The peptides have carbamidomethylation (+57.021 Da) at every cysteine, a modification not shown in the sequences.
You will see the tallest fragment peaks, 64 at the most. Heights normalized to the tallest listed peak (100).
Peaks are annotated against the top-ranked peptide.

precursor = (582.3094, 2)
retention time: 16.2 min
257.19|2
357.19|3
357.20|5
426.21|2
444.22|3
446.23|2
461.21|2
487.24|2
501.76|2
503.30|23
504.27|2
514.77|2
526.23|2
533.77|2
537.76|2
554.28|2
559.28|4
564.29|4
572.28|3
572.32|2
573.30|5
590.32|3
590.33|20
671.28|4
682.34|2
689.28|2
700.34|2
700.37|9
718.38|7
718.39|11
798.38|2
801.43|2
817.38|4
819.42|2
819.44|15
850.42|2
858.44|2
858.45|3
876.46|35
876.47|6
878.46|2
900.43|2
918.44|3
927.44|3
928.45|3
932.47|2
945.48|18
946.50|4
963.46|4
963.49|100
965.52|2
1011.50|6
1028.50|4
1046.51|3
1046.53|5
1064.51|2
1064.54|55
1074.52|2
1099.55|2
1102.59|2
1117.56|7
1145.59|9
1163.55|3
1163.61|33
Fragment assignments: 357.20 = internal PMK | 446.23 = b5 | 503.30 = y4 | 572.32 = y5-H2O | 573.30 = p-H2O²⁺ | 590.33 = y5 | 700.37 = y6-H2O | 718.39 = y6 | 801.43 = y7-H2O | 819.44 = y7 | 858.45 = y8-H2O | 876.46 = y8 | 945.48 = y9-H2O | 963.49 = y9 | 1046.53 = y10-H2O | 1064.54 = y10 | 1163.61 = p
Best match: VTSGTQSPMKK (prob. 99%)
Modified residues: none; Precursor mass error: +2.3 ppm; Explained intensity: 71%; Protein match: Aminomethyltransferase (gcvT, A0A3M7LE30); Protein positions: 310-320; Protein's organism: Chryseobacterium nematophagum; Neutral mass: 1162.604 Da

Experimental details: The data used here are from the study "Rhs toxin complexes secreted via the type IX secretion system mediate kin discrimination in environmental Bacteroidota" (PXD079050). Organism(s): Chryseobacterium nematophagum. Sample conditions: material: culture supernatant (secreted proteins); time: overnight culture; extract: TCA precipitation. The peptides come from proteins digested with trypsin. Instrument: timsTOF HT.